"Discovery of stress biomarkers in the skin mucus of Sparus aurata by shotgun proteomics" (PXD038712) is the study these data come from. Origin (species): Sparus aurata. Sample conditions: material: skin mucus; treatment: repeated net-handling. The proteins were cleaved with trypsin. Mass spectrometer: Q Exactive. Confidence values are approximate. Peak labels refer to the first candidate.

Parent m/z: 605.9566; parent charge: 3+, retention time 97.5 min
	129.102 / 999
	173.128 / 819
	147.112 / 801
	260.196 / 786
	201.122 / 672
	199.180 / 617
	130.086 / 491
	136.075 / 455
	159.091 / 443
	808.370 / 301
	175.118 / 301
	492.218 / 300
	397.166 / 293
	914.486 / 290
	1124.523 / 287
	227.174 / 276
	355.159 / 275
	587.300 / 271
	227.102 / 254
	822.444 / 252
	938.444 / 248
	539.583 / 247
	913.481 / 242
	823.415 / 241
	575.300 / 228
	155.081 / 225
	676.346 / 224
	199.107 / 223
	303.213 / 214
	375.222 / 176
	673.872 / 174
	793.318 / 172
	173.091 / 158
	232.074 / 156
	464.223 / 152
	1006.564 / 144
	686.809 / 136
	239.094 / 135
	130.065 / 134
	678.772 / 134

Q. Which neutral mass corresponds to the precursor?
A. 1814.848 Da, calculated as (m/z − 1.00728) × 3.

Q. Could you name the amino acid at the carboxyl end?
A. K (lysine).

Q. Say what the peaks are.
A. 147.112 y1 +K | 260.196 y2 +L | 375.222 y3 +D | 575.300 y5 +AE | 676.346 y6 +T | 823.415 y7 +F | 938.444 y8 +D | 1124.523 y9 +W | 808.370 y13²⁺ | 201.122 b2 +LS | 129.102 y1-H2O | 130.086 y1-NH3 | 686.809 y11-NH3²⁺ | 173.128 a2 | 155.081 int(TA-H2O) | 173.091 int(TA) | 199.107 int(PE-CO) | 227.102 int(PE) | 355.159 int(PEQ) | 492.218 int(PEQH) | 793.318 int(PEQHWD) | 159.091 imm(W)

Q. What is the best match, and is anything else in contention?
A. LSPEQHWDFTAEDLK
Probability: 0.99
Also possible: n/a

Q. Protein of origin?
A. mitogen-activated protein kinase kinase (MAP2K4, A0A671X306), residues 124 to 138.

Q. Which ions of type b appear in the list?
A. b2.

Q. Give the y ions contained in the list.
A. y1, y2, y3, y5, y6, y7, y8, y9 and y13.